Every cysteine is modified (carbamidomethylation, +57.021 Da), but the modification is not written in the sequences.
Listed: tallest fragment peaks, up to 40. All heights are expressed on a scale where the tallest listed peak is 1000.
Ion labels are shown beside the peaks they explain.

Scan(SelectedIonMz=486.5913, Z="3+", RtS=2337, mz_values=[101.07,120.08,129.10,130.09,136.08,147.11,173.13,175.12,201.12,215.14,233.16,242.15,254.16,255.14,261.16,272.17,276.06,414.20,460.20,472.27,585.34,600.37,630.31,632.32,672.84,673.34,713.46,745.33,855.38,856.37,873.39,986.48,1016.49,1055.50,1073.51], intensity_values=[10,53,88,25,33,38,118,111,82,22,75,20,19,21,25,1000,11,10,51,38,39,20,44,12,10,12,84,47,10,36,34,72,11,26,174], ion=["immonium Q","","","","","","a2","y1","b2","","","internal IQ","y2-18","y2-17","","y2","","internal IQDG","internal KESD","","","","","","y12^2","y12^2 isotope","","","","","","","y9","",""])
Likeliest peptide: ISIQDGIKESDPR (fairly high, 90%)
Mods: none
Chemical formula: C61H104N18O23
Calculated monoisotopic mass: 1456.7522 Da
Matched intensity: 59%
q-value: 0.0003
Taxon: Nasonia vitripennis
Order not shown by the fragments: I3-Q4, D5-D11

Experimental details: The sample under study is from Nasonia vitripennis. The digestion used trypsin. Acquired on Q Exactive HF.